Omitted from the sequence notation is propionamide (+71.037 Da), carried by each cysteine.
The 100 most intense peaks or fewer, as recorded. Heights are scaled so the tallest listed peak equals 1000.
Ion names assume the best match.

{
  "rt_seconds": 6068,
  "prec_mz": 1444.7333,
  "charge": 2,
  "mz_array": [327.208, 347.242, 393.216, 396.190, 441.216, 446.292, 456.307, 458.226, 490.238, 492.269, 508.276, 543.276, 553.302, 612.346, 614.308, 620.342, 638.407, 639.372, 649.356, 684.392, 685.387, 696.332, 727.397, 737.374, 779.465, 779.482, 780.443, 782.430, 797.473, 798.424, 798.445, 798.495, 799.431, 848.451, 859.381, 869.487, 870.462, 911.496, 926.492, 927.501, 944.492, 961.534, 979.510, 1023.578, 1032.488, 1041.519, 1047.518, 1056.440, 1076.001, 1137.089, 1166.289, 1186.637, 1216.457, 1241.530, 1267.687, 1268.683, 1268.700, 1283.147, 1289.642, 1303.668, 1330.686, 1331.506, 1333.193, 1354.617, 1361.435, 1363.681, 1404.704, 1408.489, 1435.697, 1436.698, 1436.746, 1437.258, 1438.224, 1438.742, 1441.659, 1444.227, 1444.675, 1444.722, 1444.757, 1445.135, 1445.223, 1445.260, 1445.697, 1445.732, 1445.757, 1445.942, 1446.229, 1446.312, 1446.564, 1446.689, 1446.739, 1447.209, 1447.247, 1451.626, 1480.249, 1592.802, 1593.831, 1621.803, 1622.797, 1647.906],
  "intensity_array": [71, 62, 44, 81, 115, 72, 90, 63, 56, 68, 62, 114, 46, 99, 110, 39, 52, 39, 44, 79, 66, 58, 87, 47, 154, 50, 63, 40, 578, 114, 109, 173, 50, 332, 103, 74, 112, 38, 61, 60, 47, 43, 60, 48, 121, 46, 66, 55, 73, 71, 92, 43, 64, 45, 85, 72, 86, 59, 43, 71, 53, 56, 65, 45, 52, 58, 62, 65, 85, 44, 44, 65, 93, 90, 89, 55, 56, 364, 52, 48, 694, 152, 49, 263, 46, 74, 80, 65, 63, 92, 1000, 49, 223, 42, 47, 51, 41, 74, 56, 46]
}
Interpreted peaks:
- y9, 1056.440
- y11 +QG, 1241.530
- y12 +I, 1354.617
- y15 +PGL, 1621.803
- b4, 458.226
- b6 +LL, 684.392
- b7 +L, 797.473
- b9 +PE, 1023.578
- b11 +IM, 1267.687
- b15, 1647.906
- b5-H2O, 553.302
- b7-H2O, 779.465
- b7-NH3, 780.443
- b11 M+1, 1268.683
- b11 M+1, 1268.700
- y15 M+1, 1622.797
Peptide call: ETLNLLLPEIMPGLIQGYDNSESSVR
Certainty: fairly high
Error: -4.0 ppm; Matched intensity: 16%; Backbone bonds with an ion: 8 of 25; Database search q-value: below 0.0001; Protein's organism: Homo sapiens; Observed mass: 2887.452 Da

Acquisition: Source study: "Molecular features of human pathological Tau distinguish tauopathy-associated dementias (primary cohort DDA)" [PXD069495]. This one is from Homo sapiens. Sample details: material: cerebral cortex; clinical group: Alzheimer disease; extract: sarkosyl-insoluble fraction. Protein digestion was performed with trypsin. Instrument of acquisition: timsTOF Pro.